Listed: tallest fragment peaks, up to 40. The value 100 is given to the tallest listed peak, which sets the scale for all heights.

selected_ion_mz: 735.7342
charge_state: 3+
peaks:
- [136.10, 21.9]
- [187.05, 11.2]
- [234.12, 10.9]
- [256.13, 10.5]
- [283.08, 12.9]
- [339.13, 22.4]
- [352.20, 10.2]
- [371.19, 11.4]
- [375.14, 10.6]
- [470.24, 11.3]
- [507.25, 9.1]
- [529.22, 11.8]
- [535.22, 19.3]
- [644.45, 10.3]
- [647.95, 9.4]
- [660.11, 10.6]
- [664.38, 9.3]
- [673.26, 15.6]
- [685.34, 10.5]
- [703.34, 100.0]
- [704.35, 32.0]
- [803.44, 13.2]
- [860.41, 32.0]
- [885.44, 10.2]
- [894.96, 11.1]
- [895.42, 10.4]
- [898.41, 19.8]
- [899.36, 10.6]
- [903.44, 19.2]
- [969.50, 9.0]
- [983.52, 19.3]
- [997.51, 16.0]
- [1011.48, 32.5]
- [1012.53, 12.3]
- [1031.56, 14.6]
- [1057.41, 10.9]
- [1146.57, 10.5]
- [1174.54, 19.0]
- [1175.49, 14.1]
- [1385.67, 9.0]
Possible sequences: {"SGSSVVRPQLYQTVPASTISK": "strong"}
Mods: none
Molecular formula: C96H161N27O32
Precursor error: +0.3 ppm
Backbone bonds with an ion: 9 of 20
Specificity: one end was not made by the enzyme
Order not fixed by the main ion series: S1-V5, V6-R7, P8-Q9, T13-V14, P15-A16, S17-I19, S20-K21
Peaks accounted for: {"imm. Y": 136.10, "y2": 234.12, "y7^2+": 352.20, "y10-18^2+": 507.25, "y5": 535.22, "b7": 673.26, "y7-18": 685.34, "y7": 703.34, "y7 iso1": 704.35, "y9-18 or y16-18^2+": 885.44, "y16^2+": 894.96, "b9": 898.41, "b9 iso1": 899.36, "y9": 903.44, "b10": 1011.48, "b10 iso1": 1012.53, "y10": 1031.56, "b11": 1174.54, "b11 iso1": 1175.49, "b13-18": 1385.67}

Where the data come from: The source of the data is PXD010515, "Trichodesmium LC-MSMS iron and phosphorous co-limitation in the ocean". The sample was taken from Trichodesmium erythraeum IMS101. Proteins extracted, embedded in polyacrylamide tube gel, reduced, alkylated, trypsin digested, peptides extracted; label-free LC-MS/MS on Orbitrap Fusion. Sample details: strain: IMS101. Digested with trypsin. For these measurements the instrument was Orbitrap Fusion. MS2 resolution: low (0.5 m/z tolerance).